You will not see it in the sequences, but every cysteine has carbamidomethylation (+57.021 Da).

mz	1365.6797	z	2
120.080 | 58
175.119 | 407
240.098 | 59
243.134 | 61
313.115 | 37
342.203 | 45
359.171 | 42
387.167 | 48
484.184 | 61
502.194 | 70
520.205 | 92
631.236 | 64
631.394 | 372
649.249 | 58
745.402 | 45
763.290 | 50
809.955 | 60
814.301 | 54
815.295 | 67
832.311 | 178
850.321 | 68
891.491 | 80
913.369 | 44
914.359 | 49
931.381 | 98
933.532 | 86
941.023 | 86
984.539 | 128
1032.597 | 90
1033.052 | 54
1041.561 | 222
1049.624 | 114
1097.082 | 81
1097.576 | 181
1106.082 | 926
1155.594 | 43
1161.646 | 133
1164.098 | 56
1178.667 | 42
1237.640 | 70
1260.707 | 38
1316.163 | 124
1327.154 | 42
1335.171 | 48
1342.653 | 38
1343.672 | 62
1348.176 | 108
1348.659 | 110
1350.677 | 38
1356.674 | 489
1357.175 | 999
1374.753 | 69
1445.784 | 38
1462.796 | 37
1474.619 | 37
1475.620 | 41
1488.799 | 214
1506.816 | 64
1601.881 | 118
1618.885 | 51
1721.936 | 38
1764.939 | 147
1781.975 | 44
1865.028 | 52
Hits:
1) [Acetyl]-GGTFDENSVYINNVEVYRPFLVR - probable, 85%
2) something unlisted - outside chance, 15%
Molecular formula: C124H184N32O38
Precursor mass error: -0.0 ppm
Intensity explained: 81%
Bonds covered: 11 of 22
Fragment assignments: 120.080 is immonium F, 175.119 is y1, 240.098 is b3-H2O, 387.167 is b4-H2O, 502.194 is b5-H2O, 520.205 is b5, 631.236 is b6-H2O, 631.394 is y5, 649.249 is b6, 763.290 is b7, 809.955 is y13(2+), 832.311 is b8-H2O, 850.321 is b8, 891.491 is y14(2+), 931.381 is b9-H2O, 933.532 is y7-NH3, 941.023 is y15(2+), 984.539 is y16(2+), 1032.597 is y8-NH3, 1033.052 is y17-NH3(2+), 1041.561 is y17(2+), 1049.624 is y8, 1097.082 is y18-H2O(2+), 1097.576 is y18-NH3(2+), 1106.082 is y18(2+), 1161.646 is y9-NH3, 1178.667 is y9, 1260.707 is y10-NH3, 1316.163 is y22(2+), 1356.674 is parent-H2O(2+), 1357.175 is parent-NH3(2+), 1374.753 is y11-NH3, 1488.799 is y12-NH3, 1601.881 is y13-NH3, 1764.939 is y14-NH3, 1781.975 is y14

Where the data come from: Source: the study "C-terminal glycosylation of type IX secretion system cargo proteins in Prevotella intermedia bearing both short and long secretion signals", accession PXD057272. Taxon: Prevotella intermedia ATCC 25611 = DSM 20706. Proteins were cut into peptides with trypsin. The instrument was Orbitrap Fusion Lumos.